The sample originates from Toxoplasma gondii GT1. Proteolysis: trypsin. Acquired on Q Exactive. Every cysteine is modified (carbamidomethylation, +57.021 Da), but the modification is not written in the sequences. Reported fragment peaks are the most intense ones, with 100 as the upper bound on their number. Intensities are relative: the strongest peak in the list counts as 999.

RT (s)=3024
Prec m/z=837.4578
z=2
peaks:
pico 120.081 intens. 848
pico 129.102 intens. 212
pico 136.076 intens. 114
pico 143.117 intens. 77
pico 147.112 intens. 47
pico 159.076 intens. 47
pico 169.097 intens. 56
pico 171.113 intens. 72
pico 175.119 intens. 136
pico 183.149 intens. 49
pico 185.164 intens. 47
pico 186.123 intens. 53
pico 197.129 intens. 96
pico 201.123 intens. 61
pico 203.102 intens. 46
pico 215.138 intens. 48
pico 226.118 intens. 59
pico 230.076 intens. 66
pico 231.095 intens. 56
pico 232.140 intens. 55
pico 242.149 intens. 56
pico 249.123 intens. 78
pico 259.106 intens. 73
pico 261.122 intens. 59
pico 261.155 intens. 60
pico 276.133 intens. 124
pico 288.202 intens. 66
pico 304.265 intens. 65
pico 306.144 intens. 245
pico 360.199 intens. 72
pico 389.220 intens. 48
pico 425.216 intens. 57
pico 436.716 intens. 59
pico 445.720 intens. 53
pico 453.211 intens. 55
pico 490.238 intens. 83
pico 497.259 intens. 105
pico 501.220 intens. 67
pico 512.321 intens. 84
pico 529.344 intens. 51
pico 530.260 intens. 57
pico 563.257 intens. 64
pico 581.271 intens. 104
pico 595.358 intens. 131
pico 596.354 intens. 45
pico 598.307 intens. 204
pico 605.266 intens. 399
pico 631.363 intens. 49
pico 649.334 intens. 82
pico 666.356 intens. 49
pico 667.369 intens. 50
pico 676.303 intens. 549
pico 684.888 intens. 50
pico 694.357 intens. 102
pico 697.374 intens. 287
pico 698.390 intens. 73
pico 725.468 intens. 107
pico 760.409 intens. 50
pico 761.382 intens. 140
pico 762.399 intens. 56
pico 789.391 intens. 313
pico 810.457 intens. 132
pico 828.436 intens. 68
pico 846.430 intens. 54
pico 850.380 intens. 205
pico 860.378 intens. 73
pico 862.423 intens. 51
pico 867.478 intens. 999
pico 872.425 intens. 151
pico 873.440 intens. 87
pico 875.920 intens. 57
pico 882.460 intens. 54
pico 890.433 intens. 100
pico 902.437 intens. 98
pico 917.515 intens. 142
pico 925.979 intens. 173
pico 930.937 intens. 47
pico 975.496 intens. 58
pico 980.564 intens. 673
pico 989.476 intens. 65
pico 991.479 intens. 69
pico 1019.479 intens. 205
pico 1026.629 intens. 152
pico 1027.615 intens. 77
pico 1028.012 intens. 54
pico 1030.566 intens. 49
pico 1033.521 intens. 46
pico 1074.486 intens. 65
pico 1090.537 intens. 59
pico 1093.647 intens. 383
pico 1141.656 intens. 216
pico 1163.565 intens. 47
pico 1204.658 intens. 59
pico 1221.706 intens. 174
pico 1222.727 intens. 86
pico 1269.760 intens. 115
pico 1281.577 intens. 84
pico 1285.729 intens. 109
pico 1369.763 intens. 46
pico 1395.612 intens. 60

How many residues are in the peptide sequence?
15 amino acid residues.

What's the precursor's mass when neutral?
The expression (m/z − 1.00728) × 2 evaluates to 1672.901 Da.

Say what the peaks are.
175.12 is y1, 232.14 is y2, 360.20 is y3, 497.26 is y4, 598.31 is y5, 697.37 is y6, 810.46 is y7, 867.48 is y8, 980.56 is y9, 1093.65 is y10, 1221.71 is y11, 684.89 is y12 2+, 159.08 is b2, 306.14 is b3, 453.21 is b4, 581.27 is b5, 694.36 is b6, 563.26 is b5-H2O, 425.22 is a4, 666.36 is a6, 389.22 is FQL internal, 120.08 is F immonium

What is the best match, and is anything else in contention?
* TGFFQLLGIVTHQGR (prob. 99%)